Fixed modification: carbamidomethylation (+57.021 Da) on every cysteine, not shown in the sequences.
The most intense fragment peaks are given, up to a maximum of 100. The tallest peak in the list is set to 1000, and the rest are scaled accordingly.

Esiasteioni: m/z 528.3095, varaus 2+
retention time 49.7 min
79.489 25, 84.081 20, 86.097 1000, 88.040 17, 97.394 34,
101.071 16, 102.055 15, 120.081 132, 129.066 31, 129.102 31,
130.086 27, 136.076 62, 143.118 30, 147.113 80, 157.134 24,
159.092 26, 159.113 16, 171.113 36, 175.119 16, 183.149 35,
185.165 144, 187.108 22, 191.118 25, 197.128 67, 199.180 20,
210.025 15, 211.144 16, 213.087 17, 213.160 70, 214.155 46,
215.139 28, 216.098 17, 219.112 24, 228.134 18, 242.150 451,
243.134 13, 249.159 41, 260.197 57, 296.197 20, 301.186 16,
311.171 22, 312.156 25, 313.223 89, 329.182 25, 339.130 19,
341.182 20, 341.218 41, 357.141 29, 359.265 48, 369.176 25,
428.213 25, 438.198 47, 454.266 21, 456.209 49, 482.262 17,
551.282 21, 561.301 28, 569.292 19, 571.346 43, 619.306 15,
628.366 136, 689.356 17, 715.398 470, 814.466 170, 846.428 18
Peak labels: 84.081 -> immonium K-NH3, 86.097 -> immonium L/I, 88.040 -> immonium D, 101.071 -> a2, 129.066 -> b2, 129.102 -> y1-H2O, 130.086 -> y1-NH3, 143.118 -> int(GL-CO), 147.113 -> y1, 159.113 -> int(VS-CO), 171.113 -> int(GL), 185.165 -> int(LV-CO), 187.108 -> int(VS), 213.087 -> int(PD), 213.160 -> int(LV), 214.155 -> a3, 242.150 -> b3, 260.197 -> y2, 312.156 -> int(PDV), 313.223 -> a4, 341.182 -> int(VSGP), 341.218 -> b4, 357.141 -> int(SGPD), 359.265 -> y3, 369.176 -> int(GPDV), 571.346 -> y5, 628.366 -> y6, 715.398 -> y7, 814.466 -> y8
Putative peptide: AGLVSGPDVLK
Probability correct: 99%
Other candidates: nothing close
PTMs: none
Formula: C47H82N12O15
Mass error: +2.1 ppm
Intensity explained: 76%
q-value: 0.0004
Source protein: Aminopeptidase (PLOB_00022238, A0ABN8NND9)
Residues: 629-639
Species: Porites lobata
Observed mass: 1054.604 Da
Order not shown by the fragments: A1-G2, P7-D8

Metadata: Organism(s): Porites lobata. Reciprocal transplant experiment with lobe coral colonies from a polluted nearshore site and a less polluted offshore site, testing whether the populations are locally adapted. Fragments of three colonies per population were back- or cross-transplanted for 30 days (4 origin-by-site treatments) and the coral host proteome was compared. Sample details: material: coral fragment; extract: host S9 post-mitochondrial protein fraction, tryptic digest. Cleaved with trypsin. Spectra were acquired by HCD fragmentation; the instrument was Q Exactive.